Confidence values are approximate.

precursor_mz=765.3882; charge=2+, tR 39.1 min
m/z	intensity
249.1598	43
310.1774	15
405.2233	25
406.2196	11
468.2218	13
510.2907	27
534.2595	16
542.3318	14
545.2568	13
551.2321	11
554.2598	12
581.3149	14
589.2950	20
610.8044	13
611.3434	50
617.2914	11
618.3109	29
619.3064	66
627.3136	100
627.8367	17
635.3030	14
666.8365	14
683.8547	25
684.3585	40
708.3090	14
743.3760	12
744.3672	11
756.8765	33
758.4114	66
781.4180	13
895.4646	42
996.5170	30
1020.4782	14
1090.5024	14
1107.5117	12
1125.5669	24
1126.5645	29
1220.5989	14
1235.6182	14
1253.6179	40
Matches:
1) YIQETHFTSIYK [0.50]
2) YIQETHFTSLYK [0.50]
I/L variants: identical fragment masses.
Annotation, taking the likeliest candidate:
249.1598	43	a2
310.1774	15	y2
405.2233	25	none
406.2196	11	none
468.2218	13	none
510.2907	27	y4
534.2595	16	b4
542.3318	14	none
545.2568	13	b9-H2O^2
551.2321	11	none
554.2598	12	b9^2
581.3149	14	none
589.2950	20	none
610.8044	13	b10^2
611.3434	50	y5
617.2914	11	b5-H2O
618.3109	29	y10-H2O^2
619.3064	66	none
627.3136	100	y10^2
627.8367	17	none
635.3030	14	b5
666.8365	14	none
683.8547	25	y11^2
684.3585	40	y11^2 isotope
708.3090	14	none
743.3760	12	none
744.3672	11	none
756.8765	33	parent-NH3^2
758.4114	66	y6
781.4180	13	none
895.4646	42	y7
996.5170	30	y8
1020.4782	14	b8
1090.5024	14	none
1107.5117	12	b9
1125.5669	24	y9
1126.5645	29	y9 isotope
1220.5989	14	b10
1235.6182	14	y10-H2O
1253.6179	40	y10

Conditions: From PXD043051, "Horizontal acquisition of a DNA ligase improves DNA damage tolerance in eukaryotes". organism=Adineta vaga. Protease for the digest: trypsin. The mass spectrometer used for acquisition was timsTOF Pro.